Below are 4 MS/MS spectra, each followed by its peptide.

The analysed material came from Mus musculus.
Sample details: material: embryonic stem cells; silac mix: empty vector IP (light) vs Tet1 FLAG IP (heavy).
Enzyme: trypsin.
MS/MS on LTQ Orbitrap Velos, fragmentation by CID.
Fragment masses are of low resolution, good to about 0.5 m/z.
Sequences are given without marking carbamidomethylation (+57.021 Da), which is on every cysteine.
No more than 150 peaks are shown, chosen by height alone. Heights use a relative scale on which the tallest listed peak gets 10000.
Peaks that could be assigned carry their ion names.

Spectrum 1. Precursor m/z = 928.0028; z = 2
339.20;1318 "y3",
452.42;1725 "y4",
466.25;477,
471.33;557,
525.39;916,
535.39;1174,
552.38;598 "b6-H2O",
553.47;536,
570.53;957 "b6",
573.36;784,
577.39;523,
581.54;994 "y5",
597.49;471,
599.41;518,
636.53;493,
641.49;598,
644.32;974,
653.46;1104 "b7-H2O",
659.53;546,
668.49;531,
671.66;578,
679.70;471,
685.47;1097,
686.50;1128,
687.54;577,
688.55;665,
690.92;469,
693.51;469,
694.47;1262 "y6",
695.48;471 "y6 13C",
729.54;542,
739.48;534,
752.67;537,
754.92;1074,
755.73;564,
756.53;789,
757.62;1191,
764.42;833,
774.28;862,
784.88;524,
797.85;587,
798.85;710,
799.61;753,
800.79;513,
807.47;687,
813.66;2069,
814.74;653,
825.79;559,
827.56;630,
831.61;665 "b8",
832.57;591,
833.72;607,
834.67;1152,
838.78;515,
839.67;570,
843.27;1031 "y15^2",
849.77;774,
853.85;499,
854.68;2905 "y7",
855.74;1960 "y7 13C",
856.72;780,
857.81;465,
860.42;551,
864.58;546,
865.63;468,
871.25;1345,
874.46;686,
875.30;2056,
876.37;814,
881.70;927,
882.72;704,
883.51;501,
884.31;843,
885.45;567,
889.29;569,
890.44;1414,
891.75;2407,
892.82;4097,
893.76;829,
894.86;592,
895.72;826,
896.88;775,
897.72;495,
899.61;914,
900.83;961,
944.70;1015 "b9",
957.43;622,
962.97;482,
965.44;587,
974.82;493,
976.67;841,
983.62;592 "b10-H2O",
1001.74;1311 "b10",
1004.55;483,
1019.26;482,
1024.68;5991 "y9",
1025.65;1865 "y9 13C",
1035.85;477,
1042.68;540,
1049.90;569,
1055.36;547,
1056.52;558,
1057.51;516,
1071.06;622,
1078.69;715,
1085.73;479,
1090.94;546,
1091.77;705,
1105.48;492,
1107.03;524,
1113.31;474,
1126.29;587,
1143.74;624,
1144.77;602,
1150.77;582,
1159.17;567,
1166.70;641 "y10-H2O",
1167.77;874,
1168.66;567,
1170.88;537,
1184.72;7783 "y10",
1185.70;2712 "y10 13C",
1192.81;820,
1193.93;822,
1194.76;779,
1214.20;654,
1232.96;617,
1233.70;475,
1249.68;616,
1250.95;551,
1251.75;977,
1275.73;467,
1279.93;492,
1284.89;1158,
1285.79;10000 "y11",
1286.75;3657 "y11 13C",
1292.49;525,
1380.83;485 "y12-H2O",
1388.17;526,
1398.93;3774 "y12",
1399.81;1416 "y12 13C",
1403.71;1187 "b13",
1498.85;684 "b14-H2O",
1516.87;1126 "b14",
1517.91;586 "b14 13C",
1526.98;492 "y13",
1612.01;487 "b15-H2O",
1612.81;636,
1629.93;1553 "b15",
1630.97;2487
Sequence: VAASQLTCLGCLELIAK[Label:13C(6)15N(2)]
Conf.: 0.99
Intensity explained: 41%
Bonds covered: 13 of 16
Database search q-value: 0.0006
Source protein: UDP-N-acetylglucosamine--peptide N-acetylglucosaminyltransferase 110 kDa subunit (Ogt, Q8CGY8)
Location: 955-971
Organism: Mus musculus

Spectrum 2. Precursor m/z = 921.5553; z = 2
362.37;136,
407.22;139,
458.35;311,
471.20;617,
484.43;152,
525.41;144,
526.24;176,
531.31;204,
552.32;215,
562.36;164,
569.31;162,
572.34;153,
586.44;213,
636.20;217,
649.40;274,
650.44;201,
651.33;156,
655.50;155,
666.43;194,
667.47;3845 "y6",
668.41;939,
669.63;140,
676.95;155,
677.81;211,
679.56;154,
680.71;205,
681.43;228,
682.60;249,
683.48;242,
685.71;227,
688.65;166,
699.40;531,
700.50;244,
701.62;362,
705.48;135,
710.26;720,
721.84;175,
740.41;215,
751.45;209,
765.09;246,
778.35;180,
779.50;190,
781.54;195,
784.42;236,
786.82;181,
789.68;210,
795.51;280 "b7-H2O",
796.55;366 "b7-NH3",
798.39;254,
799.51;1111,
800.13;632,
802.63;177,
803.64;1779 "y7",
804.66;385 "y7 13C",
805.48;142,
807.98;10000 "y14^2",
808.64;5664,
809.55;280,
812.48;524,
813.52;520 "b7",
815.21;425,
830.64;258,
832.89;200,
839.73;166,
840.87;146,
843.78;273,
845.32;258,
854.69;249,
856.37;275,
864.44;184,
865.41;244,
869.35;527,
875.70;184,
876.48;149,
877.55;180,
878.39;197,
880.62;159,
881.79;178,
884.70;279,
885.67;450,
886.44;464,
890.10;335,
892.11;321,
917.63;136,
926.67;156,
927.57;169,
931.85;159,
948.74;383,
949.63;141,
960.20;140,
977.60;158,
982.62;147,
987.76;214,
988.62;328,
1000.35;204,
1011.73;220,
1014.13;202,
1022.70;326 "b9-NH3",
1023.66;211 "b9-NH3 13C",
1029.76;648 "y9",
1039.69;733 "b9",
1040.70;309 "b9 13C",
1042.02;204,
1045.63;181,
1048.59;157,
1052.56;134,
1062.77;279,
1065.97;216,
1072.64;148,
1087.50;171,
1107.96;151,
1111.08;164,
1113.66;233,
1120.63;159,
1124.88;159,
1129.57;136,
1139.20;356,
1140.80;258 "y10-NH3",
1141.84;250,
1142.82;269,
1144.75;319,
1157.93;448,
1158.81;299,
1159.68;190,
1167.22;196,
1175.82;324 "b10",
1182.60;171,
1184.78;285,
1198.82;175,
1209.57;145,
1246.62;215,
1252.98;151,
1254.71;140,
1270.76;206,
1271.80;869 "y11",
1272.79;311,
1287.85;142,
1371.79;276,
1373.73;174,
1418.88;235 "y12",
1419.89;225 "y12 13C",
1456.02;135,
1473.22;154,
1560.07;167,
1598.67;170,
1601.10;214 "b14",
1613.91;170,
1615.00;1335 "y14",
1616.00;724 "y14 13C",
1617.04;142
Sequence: NIPVFNQILK[Label:13C(6)15N(2)]PVTQSK[Label:13C(6)15N(2)]
Conf.: 0.99
Intensity explained: 39%
Bonds covered: 7 of 15
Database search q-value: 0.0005
Source protein: Methylcytosine dioxygenase TET1 (Tet1, Q3URK3)
Location: 1164-1179
Organism: Mus musculus

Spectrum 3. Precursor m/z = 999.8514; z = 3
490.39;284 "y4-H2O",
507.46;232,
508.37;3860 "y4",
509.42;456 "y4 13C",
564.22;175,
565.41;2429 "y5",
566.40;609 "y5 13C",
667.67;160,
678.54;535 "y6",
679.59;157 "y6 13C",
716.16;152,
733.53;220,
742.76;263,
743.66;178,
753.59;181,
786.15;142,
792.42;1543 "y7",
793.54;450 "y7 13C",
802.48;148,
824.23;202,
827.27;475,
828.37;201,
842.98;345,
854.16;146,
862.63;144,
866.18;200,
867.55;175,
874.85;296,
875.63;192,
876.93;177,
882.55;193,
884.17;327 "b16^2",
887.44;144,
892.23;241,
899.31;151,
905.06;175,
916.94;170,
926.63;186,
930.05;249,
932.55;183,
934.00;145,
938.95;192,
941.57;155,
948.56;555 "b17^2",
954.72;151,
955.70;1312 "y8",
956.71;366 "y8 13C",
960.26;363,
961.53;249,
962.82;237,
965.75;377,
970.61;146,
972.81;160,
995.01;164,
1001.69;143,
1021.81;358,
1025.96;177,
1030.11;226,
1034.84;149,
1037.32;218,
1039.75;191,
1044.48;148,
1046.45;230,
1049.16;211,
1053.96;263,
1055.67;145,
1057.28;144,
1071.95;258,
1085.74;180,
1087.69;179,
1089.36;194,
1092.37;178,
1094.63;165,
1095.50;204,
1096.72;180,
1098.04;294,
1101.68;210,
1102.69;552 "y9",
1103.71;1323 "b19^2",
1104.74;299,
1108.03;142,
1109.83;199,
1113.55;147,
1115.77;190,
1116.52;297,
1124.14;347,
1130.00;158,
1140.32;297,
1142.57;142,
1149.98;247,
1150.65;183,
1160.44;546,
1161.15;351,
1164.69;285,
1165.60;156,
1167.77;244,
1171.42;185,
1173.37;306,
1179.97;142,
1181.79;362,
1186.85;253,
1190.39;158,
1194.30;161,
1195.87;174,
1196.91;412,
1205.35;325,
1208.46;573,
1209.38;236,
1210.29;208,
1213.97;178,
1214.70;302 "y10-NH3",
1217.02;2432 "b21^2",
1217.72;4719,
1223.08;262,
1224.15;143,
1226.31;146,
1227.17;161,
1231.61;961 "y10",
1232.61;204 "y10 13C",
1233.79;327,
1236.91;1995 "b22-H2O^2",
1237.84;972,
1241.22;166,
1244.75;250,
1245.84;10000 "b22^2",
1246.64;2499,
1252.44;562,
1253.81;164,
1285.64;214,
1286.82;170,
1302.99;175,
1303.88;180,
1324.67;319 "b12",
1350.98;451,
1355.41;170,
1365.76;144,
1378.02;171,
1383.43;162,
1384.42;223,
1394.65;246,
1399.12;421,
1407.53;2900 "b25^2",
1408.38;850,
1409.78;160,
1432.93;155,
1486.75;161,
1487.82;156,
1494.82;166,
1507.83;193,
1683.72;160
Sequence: LVLDK[Label:13C(6)15N(2)]DM[Oxidation]AEEGVLEEAEFYNIGPLIR[Label:13C(6)15N(4)]
Conf.: 0.90
Intensity explained: 48%
Bonds covered: 9 of 25
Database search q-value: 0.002
Source protein: Potassium channel tetramerisation domain containing 17 (Kctd17, E0CYQ0)
Location: 90-115
Organism: Mus musculus

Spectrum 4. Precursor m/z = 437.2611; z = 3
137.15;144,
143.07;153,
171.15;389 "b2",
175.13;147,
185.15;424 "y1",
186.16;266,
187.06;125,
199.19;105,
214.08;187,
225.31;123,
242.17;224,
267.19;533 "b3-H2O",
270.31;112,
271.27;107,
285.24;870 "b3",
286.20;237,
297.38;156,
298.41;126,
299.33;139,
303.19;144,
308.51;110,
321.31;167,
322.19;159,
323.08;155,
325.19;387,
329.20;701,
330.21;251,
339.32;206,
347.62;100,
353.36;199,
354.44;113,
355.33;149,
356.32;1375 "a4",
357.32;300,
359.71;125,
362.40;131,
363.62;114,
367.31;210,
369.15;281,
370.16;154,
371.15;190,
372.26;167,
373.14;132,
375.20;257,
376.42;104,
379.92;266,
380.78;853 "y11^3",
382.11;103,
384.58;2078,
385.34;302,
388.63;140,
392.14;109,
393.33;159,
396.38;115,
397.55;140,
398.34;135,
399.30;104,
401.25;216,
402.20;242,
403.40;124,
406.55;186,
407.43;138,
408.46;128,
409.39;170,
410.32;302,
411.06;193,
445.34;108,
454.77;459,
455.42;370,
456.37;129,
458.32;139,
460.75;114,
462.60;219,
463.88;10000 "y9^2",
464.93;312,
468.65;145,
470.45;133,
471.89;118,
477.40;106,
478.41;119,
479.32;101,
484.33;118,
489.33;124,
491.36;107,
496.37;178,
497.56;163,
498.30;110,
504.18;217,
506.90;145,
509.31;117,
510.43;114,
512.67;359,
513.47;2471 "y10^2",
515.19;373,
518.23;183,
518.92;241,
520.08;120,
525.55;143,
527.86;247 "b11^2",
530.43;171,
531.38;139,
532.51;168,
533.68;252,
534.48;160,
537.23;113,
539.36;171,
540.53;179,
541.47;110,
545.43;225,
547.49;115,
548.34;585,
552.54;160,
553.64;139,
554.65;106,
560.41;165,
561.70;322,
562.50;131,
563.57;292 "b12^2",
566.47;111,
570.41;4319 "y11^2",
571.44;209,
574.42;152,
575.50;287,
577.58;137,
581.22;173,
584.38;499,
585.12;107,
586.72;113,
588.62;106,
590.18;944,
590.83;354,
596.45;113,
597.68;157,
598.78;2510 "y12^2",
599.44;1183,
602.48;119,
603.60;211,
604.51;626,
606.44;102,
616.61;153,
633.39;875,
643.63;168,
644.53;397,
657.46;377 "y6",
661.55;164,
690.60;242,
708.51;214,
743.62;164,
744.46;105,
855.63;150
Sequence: LGNVAPTPAK[Label:13C(6)15N(2)]PAR[Label:13C(6)15N(4)]
Conf.: 0.99
Intensity explained: 45%
Bonds covered: 7 of 12
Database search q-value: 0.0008
Source protein: Treacle protein (Tcof1, O08784)
Location: 242-254
Organism: Mus musculus